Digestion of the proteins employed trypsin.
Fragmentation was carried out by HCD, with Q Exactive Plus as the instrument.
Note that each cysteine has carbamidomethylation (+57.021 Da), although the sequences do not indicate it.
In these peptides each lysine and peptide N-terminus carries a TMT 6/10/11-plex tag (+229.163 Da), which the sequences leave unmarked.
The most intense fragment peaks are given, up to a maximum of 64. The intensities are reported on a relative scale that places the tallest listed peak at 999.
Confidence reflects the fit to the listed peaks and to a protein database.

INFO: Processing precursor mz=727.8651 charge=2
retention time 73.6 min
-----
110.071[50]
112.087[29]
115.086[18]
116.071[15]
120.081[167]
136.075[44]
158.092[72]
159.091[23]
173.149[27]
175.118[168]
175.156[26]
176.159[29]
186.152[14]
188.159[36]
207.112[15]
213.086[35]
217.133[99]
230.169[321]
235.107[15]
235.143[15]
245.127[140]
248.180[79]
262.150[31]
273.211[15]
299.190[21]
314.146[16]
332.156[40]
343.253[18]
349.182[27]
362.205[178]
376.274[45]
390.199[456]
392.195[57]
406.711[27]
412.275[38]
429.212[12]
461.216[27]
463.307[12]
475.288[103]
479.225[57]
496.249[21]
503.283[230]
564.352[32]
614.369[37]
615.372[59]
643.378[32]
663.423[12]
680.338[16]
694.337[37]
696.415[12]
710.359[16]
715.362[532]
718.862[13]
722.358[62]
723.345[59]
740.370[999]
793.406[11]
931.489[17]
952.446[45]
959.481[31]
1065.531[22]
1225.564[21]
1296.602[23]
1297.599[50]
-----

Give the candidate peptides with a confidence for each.
1. CLPDPFFSSR 0.99

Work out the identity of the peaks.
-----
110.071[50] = ?
112.087[29] = immonium R-NH3
115.086[18] = ?
116.071[15] = ?
120.081[167] = immonium F
136.075[44] = ?
158.092[72] = y1-NH3+
159.091[23] = ?
173.149[27] = ?
175.118[168] = y1+
175.156[26] = ?
176.159[29] = ?
186.152[14] = ?
188.159[36] = ?
207.112[15] = FS-CO internal
213.086[35] = PD internal
217.133[99] = PF-CO internal
230.169[321] = tag ion
235.107[15] = FS internal
235.143[15] = ?
245.127[140] = PF internal
248.180[79] = ?
262.150[31] = y2+
273.211[15] = ?
299.190[21] = ?
314.146[16] = ?
332.156[40] = y3-NH3+
343.253[18] = ?
349.182[27] = y3+
362.205[178] = a1+
376.274[45] = ?
390.199[456] = b1+
392.195[57] = PFF internal
406.711[27] = ?
412.275[38] = ?
429.212[12] = ?
461.216[27] = ?
463.307[12] = ?
475.288[103] = a2+
479.225[57] = y4-NH3+
496.249[21] = y4+
503.283[230] = b2+
564.352[32] = ?
614.369[37] = ?
615.372[59] = ?
643.378[32] = ?
663.423[12] = ?
680.338[16] = ?
694.337[37] = ?
696.415[12] = ?
710.359[16] = ?
715.362[532] = b4+
718.862[13] = parent-H2O++
722.358[62] = y6-H2O+
723.345[59] = y6-NH3+
740.370[999] = y6+
793.406[11] = ?
931.489[17] = a6+
952.446[45] = y8+
959.481[31] = b6+
1065.531[22] = y9+
1225.564[21] = ?
1296.602[23] = ?
1297.599[50] = ?
-----

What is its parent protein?
Acetyl-CoA carboxylase 1 (Acaca, Q5SWU9), residues 867 to 876.

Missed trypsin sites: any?
Count: 0.

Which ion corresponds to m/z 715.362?
m/z 715.362: b4+, the first 4 residues (CLPD), charge 1+.

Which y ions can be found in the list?
y1, y2, y3, y4, y6, y8 and y9.